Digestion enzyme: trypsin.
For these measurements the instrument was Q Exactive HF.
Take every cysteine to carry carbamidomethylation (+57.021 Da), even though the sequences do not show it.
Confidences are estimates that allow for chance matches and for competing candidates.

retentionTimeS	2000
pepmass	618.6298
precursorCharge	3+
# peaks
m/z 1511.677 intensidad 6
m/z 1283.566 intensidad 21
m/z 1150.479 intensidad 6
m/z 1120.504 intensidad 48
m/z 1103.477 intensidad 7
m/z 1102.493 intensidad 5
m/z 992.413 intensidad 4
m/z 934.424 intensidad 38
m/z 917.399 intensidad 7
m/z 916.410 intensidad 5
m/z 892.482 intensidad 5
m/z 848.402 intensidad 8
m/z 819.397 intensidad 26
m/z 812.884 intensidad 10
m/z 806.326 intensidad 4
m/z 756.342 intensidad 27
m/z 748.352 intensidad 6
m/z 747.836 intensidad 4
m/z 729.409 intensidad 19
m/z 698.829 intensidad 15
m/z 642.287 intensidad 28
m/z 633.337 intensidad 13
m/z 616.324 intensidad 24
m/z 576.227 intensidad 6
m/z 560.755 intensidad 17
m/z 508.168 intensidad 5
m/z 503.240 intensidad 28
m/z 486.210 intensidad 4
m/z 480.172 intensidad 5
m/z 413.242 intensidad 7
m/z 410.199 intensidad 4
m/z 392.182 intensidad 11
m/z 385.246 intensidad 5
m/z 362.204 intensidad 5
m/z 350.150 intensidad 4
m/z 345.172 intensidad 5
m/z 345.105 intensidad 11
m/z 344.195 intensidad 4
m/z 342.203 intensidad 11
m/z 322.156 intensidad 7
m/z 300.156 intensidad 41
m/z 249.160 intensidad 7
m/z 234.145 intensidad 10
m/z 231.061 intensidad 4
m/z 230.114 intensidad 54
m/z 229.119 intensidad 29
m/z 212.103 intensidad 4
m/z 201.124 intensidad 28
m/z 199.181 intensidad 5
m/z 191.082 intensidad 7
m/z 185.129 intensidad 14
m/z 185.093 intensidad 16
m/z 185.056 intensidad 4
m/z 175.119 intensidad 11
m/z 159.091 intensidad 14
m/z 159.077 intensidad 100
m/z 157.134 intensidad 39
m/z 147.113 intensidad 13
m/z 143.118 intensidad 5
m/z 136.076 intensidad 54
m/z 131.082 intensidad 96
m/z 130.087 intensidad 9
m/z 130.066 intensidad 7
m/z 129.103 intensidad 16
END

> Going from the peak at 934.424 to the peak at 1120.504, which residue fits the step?
Measured gap 186.080 versus residue mass 186.079: a match to tryptophan (W).

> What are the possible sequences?
SAAIDLYWDADRDQSK (confidence 0.99)

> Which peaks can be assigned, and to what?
{"159.077": "b2", "131.082": "a2", "136.076": "immonium Y", "230.114": "b3", "1120.504": "y9", "300.156": "AID internal", "157.134": "AI-CO internal", "934.424": "y8", "229.119": "ID internal", "201.124": "ID-CO internal", "642.287": "y10^2", "756.342": "y12^2", "819.397": "y7", "1283.566": "y10", "560.755": "y9^2", "129.103": "y1-H2O", "698.829": "y11^2", "185.129": "AI internal", "159.091": "immonium W", "147.113": "y1", "633.337": "y5", "392.182": "DLY internal", "342.203": "IDL internal", "234.145": "y2", "812.884": "y13^2", "130.087": "y1-NH3", "848.402": "y14^2", "413.242": "AIDL internal", "322.156": "YW-CO internal", "1103.477": "y9-NH3", "917.399": "y8-NH3", "1511.677": "y12", "1102.493": "y9-H2O", "916.410": "y8-H2O", "362.204": "y3", "747.836": "y12-NH3^2", "410.199": "y7^2", "344.195": "y3-H2O", "212.103": "b3-H2O", "350.150": "YW internal"}

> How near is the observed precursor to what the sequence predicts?
The calculated m/z comes out at 618.6270, for an error of +4.5 ppm.

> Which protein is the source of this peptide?
Apolipophorins (Q9U943, Locusta migratoria), residues 1489 to 1504.

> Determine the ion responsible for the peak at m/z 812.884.
The ion y13^2 gives the peak at m/z 812.884; it corresponds to the last 13 residues (IDLYWDADRDQSK), charge 2+.

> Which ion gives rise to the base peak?
Ion: b2. m/z: 159.077. Corresponds to the first 2 residues (SA), charge 1+.